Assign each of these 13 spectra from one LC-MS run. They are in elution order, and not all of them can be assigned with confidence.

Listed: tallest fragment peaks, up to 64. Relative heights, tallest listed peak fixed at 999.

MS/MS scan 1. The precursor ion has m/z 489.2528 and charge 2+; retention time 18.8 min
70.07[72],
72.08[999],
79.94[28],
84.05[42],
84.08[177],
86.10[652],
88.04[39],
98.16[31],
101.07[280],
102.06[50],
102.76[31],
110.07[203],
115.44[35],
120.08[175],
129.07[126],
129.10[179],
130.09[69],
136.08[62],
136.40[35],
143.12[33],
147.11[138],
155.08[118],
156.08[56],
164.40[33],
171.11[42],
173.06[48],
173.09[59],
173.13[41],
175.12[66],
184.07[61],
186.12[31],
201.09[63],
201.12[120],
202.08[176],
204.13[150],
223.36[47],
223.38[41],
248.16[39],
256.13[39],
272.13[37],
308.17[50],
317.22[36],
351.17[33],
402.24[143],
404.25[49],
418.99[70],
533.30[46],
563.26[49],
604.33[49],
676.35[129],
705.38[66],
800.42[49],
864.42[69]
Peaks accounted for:
y1 147.11
y2 204.13
y3 317.22
y4 404.25
y5 533.30
y6 604.33
y7 705.38
b2 173.06
b3 272.13
y1-18 129.10
y1-17 130.09
y2-18 186.12
a1 88.04
int. LG-28 143.12
int. TA-18 155.08
int. LG 171.11
int. TA 173.09
int. VT-28 173.13
int. AE 201.09
int. VT 201.12
imm(V) 72.08
imm(E-18) 84.05
imm(K-17) 84.08
imm(L/I) 86.10
imm(E) 102.06
Putative peptide: DGVTAESLGK picked at isotope +1
Confidence in the match: 99%
Bonds covered: 8 of 9
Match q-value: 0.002
Protein match: acetyl-CoA C-acyltransferase (SMACR_03432, A0A8S8ZM99)
Residues: 248-257

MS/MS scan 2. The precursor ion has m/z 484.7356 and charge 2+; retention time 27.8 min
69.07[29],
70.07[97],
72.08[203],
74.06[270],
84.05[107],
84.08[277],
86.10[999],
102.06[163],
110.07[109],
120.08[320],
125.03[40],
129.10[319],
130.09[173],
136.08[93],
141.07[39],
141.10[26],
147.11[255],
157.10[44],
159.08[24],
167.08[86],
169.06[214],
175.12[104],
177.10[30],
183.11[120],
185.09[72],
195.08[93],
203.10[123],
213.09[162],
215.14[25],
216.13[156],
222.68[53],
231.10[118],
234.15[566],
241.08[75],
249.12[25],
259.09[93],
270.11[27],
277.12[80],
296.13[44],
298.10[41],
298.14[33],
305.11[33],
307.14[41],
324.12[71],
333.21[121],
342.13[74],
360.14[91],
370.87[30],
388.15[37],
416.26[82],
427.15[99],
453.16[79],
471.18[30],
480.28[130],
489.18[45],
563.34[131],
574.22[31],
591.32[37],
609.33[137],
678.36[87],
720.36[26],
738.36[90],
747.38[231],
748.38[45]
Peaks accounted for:
y1 147.11
y2 234.15
y3 333.21
y4 480.28
y5 609.33
y6 738.36
b2 231.10
b3 360.14
b4 489.18
y1-18 129.10
y1-17 130.09
y2-18 216.13
y5-18 591.32
y6-18 720.36
b2-18 213.09
b3-18 342.13
b4-18 471.18
a1 102.06
a2 203.10
imm(V) 72.08
imm(T) 74.06
imm(E-18) 84.05
imm(K-17) 84.08
imm(F) 120.08
Putative peptide: (fo)-TTEEFVSK
Confidence in the match: 90%
Mass error: +7.0 ppm
Bonds covered: 6 of 7
Protein match: 6-phosphogluconate dehydrogenase, decarboxylating (SMACR_02832, A0A8S9A005)
Residues: 59-66

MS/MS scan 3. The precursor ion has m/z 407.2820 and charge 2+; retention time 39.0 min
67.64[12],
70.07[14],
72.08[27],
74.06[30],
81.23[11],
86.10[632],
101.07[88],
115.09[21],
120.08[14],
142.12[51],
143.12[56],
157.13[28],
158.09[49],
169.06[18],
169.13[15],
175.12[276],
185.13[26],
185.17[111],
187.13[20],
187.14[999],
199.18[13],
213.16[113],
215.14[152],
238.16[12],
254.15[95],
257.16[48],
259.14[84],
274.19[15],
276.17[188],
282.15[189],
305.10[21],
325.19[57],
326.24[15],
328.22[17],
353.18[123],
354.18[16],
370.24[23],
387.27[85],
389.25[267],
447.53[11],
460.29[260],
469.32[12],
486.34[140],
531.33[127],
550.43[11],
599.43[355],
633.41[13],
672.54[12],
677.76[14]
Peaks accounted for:
y1 175.12
y2 274.19
y3 387.27
y4 486.34
y5 599.43
b2 215.14
b3 328.22
y1-17 158.09
y2-17 257.16
y3-17 370.24
y4-17 469.32
a1 74.06
a2 187.14
int. LV-28 185.17
int. LV 213.16
int. ILV 326.24
imm(V) 72.08
imm(L/I) 86.10
Putative peptide: TILVLVR
Confidence in the match: 98%
Mass error: +1.3 ppm
Bonds covered: 5 of 6
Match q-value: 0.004
Protein match: Formate dehydrogenase (SMACR_02657, A0A8S9A2M9)
Residues: 204-210
Termini: one end was not made by the enzyme

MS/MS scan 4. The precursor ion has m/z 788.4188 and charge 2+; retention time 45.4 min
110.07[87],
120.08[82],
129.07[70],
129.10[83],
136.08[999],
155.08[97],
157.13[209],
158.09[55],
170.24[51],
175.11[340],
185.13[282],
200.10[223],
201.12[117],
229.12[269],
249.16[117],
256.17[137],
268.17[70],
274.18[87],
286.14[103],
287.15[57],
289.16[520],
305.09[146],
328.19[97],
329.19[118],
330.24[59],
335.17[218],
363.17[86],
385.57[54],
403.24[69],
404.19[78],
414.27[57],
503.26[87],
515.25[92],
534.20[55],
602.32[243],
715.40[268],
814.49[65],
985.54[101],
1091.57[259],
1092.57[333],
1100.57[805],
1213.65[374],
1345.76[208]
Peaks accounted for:
y3 289.16
y4 404.19
y5 503.26
y6 602.32
y7 715.40
y8 814.49
y10 985.54
y11 1100.57
y12 1213.65
b2 129.07
b3 200.10
b4 363.17
y1-17 158.09
a4 335.17
int. LN(deam)-28 201.12
int. LN(deam) 229.12
int. LN(deam)G 286.14
imm(Y) 136.08
Putative peptide: AGAYLN(deam)GNVIVVDGGR
Confidence in the match: 90%
Mass error: +11.3 ppm
Bonds covered: 11 of 15
Protein match: Uncharacterized protein (SMACR_03428, A0A8S8ZHL7)
Residues: 344-359

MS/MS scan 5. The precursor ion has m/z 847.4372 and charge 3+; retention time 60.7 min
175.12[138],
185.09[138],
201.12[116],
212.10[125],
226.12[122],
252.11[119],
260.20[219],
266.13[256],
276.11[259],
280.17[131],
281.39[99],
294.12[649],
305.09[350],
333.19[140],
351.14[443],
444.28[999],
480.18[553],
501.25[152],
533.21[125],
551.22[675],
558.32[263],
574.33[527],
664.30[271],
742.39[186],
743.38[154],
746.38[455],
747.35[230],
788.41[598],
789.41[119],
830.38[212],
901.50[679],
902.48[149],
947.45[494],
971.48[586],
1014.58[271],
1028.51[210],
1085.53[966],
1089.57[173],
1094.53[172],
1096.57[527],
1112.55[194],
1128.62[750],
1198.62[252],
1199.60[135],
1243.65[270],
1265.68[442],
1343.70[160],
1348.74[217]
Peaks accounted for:
y2 260.20
y4 444.28
y5 558.32
y7 788.41
y8 901.50
y9 1014.58
y10 1128.62
y11 1265.68
b2 294.12
b3 351.14
b4 480.18
b5 551.22
b5(2+) 276.11
b6 664.30
b10 1112.55
b5-18 533.21
b7-18 747.35
b9-18 947.45
b10-18 1094.53
a2 266.13
int. PS 185.09
int. NP 212.10
int. HN 252.11
Putative peptide: (fo)-QHGEAITTVFYHNLITENPSLK
Confidence in the match: 90%
Mass error: +7.5 ppm
Bonds covered: 14 of 21
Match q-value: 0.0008
Protein match: nitric oxide dioxygenase (SMACR_05696, A0A8S8ZP45)
Residues: 20-41

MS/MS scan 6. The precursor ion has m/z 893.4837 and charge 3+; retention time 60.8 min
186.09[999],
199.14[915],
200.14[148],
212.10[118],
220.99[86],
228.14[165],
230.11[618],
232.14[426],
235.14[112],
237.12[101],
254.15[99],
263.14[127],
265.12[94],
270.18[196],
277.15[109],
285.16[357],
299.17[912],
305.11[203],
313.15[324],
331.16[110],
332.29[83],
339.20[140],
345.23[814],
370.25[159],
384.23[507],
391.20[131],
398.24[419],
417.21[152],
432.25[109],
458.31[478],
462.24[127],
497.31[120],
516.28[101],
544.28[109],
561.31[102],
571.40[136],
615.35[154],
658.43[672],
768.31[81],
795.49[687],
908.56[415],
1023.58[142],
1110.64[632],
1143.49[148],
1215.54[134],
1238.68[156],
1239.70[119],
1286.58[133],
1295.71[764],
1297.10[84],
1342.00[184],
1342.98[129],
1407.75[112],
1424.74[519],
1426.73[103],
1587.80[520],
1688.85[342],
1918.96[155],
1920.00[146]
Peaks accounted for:
y2 232.14
y3 345.23
y4 458.31
y5 571.40
y6 658.43
y7 795.49
y7(2+) 398.24
y8 908.56
y9 1023.58
y10 1110.64
y11 1238.68
y12 1295.71
y13 1424.74
y14 1587.80
y15 1688.85
b2 199.14
b3 270.18
b4 384.23
b5 497.31
y13-17 1407.75
int. AN 186.09
int. NL-28 200.14
int. TQ-18 212.10
int. NL 228.14
int. TQ 230.11
int. YV-28 235.14
int. YV 263.14
int. LY 277.15
int. VAN 285.16
int. ANL 299.17
int. TQT-18 313.15
int. TQT 331.16
int. NLY 391.20
int. ANLY 462.24
Putative peptide: VVANLYVTQTYEGQSDIHSLILGR picked at isotope +2
Confidence in the match: 95%
Bonds covered: 18 of 23
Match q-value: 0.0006
Protein match: glutaryl-CoA dehydrogenase (ETF) (SMACR_08739, A0A8S9A4F0)
Residues: 406-429

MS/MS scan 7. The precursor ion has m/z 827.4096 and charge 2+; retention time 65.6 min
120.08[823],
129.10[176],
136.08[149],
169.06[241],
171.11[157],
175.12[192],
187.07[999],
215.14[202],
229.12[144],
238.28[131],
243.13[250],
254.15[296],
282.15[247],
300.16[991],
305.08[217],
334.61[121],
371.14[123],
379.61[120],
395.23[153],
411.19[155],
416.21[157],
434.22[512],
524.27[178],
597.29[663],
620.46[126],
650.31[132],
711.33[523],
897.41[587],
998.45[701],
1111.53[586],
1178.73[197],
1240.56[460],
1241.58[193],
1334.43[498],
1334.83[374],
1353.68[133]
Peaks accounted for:
y4 434.22
y5 597.29
y6 711.33
y7 897.41
y8 998.45
y9 1111.53
y10 1240.56
y11 1353.68
b2 187.07
b3 300.16
y1-18 129.10
y4-18 416.21
b2-18 169.06
b3-18 282.15
b4-18 395.23
b5-18 524.27
int. GL 171.11
int. LT 215.14
int. LE 243.13
imm(Y) 136.08
Putative peptide: EGLLELTWNYGTEK picked at isotope +1
Confidence in the match: 99%
Bonds covered: 9 of 13
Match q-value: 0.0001
Protein match: Lactoylglutathione lyase (SMACR_03451, A0A8S8ZWS3)
Residues: 263-276

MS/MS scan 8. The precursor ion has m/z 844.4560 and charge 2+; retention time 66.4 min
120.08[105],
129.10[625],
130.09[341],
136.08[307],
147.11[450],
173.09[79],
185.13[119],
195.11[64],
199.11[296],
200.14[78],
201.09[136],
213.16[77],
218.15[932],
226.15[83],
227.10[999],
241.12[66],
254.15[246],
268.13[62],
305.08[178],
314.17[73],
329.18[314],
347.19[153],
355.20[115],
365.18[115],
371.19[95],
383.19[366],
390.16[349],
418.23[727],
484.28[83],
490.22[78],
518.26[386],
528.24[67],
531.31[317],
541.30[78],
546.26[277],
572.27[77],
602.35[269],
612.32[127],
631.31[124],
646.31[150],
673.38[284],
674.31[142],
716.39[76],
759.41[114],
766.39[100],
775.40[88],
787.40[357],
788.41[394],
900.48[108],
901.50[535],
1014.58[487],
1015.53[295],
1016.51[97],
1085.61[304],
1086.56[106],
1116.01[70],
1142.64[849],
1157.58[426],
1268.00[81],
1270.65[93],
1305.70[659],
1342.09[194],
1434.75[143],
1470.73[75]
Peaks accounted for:
y1 147.11
y2 218.15
y3 347.19
y4 418.23
y5 531.31
y6 602.35
y7 673.38
y8 788.41
y9 901.50
y10 1014.58
y11 1085.61
y12 1142.64
y13 1305.70
y14 1434.75
y15(2+) 766.39
b2 254.15
b3 383.19
b4 546.26
b6 674.31
b7 787.40
b8 900.48
b9 1015.53
b10 1086.56
b11 1157.58
b12 1270.65
b14 1470.73
y1-17 130.09
y2-18 200.14
y3-18 329.18
b3-18 365.18
b4-18 528.24
a1 129.10
a2 226.15
a3 355.20
a4 518.26
a6 646.31
int. AE-28 173.09
int. AL 185.13
int. PE-28 199.11
int. AE 201.09
int. PE 227.10
int. IAE 314.17
int. LDAA 371.19
int. PEY 390.16
imm(Y) 136.08
Putative peptide: (fo)-KPEYGALLDAAIAEAK
Confidence in the match: 75%

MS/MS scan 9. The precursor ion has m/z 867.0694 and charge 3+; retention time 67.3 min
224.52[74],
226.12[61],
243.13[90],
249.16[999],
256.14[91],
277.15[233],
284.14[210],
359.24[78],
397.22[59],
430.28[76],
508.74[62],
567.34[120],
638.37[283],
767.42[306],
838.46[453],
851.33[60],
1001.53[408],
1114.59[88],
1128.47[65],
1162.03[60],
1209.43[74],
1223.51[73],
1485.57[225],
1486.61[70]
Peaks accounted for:
y3 359.24
y4 430.28
y5 567.34
y6 638.37
y7 767.42
y8 838.46
y9 1001.53
y10 1114.59
y21(2+) 1162.03
b2 277.15
b10 1128.47
b13 1485.57
b11-18 1223.51
a2 249.16
int. LE 243.13
Putative peptide: YIENDVEADGLEDLYAEAHAAIR plus a sodium ion in place of a proton (+21.982 Da), site not determined
Confidence in the match: 40%

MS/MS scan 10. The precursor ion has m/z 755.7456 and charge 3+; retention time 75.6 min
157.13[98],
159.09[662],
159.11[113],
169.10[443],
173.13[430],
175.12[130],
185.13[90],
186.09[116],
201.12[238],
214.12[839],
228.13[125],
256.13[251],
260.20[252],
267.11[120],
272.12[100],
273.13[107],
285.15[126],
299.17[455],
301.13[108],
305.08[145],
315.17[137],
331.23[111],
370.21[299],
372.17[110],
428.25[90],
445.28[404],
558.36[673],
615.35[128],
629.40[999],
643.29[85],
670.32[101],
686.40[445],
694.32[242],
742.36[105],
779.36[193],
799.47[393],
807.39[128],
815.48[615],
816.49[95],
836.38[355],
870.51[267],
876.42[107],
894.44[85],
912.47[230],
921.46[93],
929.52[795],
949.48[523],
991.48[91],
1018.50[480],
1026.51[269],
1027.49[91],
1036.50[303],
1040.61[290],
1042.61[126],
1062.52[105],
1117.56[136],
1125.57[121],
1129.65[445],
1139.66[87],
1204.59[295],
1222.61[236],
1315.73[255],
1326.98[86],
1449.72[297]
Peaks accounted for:
y2 260.20
y3 331.23
y4 445.28
y5 558.36
y6 629.40
y7 815.48
y8 929.52
y9 1042.61
y10 1129.65
y12 1315.73
b3 214.12
b4 285.15
b8 779.36
b9 836.38
b10 949.48
b11 1036.50
b13 1222.61
b15 1449.72
y4-17 428.25
b11-18 1018.50
b12-18 1117.56
b13-18 1204.59
int. AL-28 157.13
int. IS-28 173.13
int. AL 185.13
int. NA 186.09
int. IS 201.12
int. LN 228.13
int. EH 267.11
int. AAE 272.12
int. NW-28 273.13
int. ALN 299.17
int. NW 301.13
int. SLN 315.17
int. ALNA 370.21
int. NWA 372.17
imm(W) 159.09
Putative peptide: AAAAEVEHGISVSLNWALNAIK picked at isotope +1
Confidence in the match: 99%
Bonds covered: 15 of 21
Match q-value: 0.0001
Protein match: Cyclase (SMACR_03917, A0A8S9A343)
Residues: 50-71

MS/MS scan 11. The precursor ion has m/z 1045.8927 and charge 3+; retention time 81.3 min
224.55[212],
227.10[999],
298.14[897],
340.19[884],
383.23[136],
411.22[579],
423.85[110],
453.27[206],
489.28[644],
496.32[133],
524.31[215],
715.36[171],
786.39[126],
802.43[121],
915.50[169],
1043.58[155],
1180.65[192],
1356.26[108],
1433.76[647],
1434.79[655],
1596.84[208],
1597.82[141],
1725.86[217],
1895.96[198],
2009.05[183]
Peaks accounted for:
y4 489.28
y7 802.43
y8 915.50
y9 1043.58
y10 1180.65
y13 1433.76
y14 1596.84
y15 1725.86
y17 1895.96
y18 2009.05
b3 298.14
b4 411.22
b5 524.31
b7 786.39
a4 383.23
int. PE 227.10
int. PEI 340.19
int. PEIL 453.27
int. PEILFD 715.36
Putative peptide: APEILFDPEIIGLEYPGVHQIVVDSINR picked at isotope +2
Confidence in the match: 90%
Bonds covered: 14 of 27
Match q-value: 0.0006
Protein match: Actin-like protein (SMACR_07827, A0A8S8ZSI6)
Residues: 263-290

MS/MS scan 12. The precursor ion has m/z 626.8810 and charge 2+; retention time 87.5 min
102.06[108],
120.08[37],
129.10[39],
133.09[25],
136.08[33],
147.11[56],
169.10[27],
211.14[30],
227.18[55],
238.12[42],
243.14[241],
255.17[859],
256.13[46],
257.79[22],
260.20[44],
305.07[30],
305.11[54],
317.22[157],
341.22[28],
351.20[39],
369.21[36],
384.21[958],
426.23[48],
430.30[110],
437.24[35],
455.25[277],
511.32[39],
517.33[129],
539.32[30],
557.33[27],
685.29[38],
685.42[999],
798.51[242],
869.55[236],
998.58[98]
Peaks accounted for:
y1 147.11
y2 260.20
y3 317.22
y4 430.30
y5 517.33
y7 685.42
y8 798.51
y9 869.55
y10 998.58
b2 255.17
b3 384.21
b4 455.25
y1-18 129.10
b4-18 437.24
a2 227.18
int. PA 169.10
int. LP 211.14
int. PAS-18 238.12
int. LE 243.14
int. PAS 256.13
int. LPAS 369.21
int. PASLG 426.23
int. PASLGL 539.32
imm(E) 102.06
Putative peptide: (fo)-ILEALPASLGLK
Confidence in the match: 90%
Mass error: +2.9 ppm
Bonds covered: 9 of 11
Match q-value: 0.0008
Protein match: homoisocitrate dehydrogenase (SMACR_00496, A0A8S9A0K1)
Residues: 27-38

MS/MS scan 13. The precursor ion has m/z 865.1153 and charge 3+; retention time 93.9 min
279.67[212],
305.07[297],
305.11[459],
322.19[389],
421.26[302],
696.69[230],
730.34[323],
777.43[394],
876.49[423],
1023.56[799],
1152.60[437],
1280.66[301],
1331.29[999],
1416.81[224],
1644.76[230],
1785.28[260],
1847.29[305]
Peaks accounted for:
y2 322.19
y3 421.26
y6 777.43
y7 876.49
y8 1023.56
y9 1152.60
y10 1280.66
b7 730.34
Putative peptide: LGAEEMVILDLQQEFVDQIVFR picked at isotope +1
Confidence in the match: 50%
Not ruled out: LGAEEMVILDLQ(deam)QEFVDQIVFR [40%]
Protein match: Argininosuccinate synthase (SMACR_05724, A0A8S9A3T6)
Residues: 59-80

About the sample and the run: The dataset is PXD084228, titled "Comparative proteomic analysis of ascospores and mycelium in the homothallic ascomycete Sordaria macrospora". The sample was prepared from Sordaria macrospora. The study compares the proteomes of wild-type Sordaria macrospora sexual spores (ascospores) and vegetative mycelium to understand spore stress resistance. Three biological replicates per stage were analysed by label-free quantitative LC-MS after gel fractionation of each sample. Sample details: genotype: wild type; medium: SWG medium. enzyme=trypsin. Precursors were fragmented using HCD; instrument: Q Exactive HF.